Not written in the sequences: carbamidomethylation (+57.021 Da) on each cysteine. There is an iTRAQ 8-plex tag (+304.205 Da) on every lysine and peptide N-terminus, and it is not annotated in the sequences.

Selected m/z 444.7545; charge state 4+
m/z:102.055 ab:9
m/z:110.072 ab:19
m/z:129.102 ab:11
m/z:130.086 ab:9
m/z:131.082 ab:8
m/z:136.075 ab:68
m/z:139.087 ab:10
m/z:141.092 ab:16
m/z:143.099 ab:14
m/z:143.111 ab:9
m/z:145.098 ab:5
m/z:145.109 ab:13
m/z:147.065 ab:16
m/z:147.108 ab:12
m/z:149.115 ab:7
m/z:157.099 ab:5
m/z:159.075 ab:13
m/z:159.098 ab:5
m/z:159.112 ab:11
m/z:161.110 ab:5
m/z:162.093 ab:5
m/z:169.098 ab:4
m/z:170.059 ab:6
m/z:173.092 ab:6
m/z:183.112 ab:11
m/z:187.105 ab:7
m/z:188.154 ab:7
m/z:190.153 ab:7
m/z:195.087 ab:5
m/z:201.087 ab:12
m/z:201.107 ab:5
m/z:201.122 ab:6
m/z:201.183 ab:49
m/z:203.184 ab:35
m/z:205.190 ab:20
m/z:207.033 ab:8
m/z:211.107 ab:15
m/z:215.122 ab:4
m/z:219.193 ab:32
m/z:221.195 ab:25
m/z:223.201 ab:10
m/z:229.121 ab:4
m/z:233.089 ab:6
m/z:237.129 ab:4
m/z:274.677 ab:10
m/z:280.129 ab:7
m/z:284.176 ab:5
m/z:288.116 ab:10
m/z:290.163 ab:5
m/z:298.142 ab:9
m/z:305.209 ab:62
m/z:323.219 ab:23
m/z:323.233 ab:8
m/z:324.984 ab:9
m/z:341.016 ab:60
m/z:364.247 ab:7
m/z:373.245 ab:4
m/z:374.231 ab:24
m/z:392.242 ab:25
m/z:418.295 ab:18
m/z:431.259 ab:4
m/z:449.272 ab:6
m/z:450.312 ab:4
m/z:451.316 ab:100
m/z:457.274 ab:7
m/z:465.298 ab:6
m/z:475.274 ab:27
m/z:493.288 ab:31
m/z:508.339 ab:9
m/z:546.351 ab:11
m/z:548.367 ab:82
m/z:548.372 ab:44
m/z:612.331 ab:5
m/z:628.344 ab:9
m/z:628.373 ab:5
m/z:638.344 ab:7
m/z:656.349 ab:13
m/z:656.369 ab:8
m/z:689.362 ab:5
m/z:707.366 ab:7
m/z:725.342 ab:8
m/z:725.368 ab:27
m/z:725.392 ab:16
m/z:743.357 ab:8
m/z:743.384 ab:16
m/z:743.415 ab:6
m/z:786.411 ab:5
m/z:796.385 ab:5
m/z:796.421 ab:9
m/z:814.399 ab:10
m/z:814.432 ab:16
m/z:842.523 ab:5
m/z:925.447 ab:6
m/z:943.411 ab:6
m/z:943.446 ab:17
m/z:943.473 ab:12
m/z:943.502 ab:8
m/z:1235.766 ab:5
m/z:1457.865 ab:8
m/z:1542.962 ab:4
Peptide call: STYSAEVSVPK (99%)
Mods: only the fixed ones | Molecular formula: C65[13C]14H130N18[15N]2O25 | Theoretical neutral mass: 1774.9926 Da | Intensity explained: 35% | Bond coverage: 8 of 10 | Organism: Felis catus | Measured neutral mass: 1774.989 Da | Stretches of unproven order: V7-V9
What each peak is: {"y1": 451.32, "Y immonium": 136.08, "whole tag": 305.21, "y2": 548.37, "b2": 493.29, "b2-H2O": 475.27, "b4-H2O": 725.37, "b1": 392.24, "b4": 743.38, "b5": 814.43, "b3": 656.35, "b6": 943.47, "int SAE": 288.12, "E immonium": 102.06, "b5-H2O": 796.42, "a1": 364.25, "b3-H2O": 638.34, "b6-H2O": 925.45, "a2": 465.30}

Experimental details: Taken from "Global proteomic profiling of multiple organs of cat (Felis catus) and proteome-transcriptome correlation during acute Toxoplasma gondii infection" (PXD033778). Material from Felis catus was analysed. Recorded for this sample: time: 7 days post-infection. For digestion, trypsin was used. The instrument in this experiment was TripleTOF 5600.